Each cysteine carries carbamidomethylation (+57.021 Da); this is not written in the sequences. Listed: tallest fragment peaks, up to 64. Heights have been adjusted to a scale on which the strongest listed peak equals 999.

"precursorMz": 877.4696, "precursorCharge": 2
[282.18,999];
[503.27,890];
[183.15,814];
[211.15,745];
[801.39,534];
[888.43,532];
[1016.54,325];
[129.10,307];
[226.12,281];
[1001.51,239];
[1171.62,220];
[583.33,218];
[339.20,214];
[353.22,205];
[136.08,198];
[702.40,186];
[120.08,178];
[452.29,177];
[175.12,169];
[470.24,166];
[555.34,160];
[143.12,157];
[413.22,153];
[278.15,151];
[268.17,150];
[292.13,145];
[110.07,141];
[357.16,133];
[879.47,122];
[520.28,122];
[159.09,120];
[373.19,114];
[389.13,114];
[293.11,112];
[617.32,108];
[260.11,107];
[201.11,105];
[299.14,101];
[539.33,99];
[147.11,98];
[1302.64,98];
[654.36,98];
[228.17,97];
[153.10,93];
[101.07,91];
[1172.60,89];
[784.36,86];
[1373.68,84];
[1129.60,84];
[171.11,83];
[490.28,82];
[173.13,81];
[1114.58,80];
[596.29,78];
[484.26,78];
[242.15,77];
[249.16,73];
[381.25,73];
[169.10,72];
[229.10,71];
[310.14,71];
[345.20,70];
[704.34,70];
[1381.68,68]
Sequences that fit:
1. AVPLAMGLISPSNPQMK	confident, 99%
Elemental formula: C77H132N20O22S2
Error: -1.1 ppm
Species: Neurospora crassa
Stretches of unproven order: A1-V2, G7-L8, S12-N13, P14-Q15
Peaks accounted for:
imm Q 101.07
y1-H2O 129.10
a2 143.12
y1 147.11
b2-H2O 153.10
b2 171.11
int(AMG) 260.11
b3 268.17
y2 278.15
int(PLA) 282.18
int(PSN) 299.14
int(PQM) 357.16
int(LAMG) 373.19
b4 381.25
int(PLAM) 413.22
b5 452.29
int(PLAMG) 470.24
y4 503.27
a6 555.34
b6 583.33
y6 704.34
y7-NH3 784.36
y7 801.39
y8 888.43
y9 1001.51
y11 1171.62
y12 1302.64

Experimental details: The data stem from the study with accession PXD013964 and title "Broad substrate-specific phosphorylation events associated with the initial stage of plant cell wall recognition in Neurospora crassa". Organism of origin: Neurospora crassa. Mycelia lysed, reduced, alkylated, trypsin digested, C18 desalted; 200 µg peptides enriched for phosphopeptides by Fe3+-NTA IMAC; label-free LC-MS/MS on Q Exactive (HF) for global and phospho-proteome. Recorded for this sample: strain: FGSC 2489; genotype: wild type; medium: Vogel's salts, pre-grown on 2% sucrose; treatment: cellobiose; dose: 0.5%; time: 2 minute. Proteolytic enzyme: trypsin.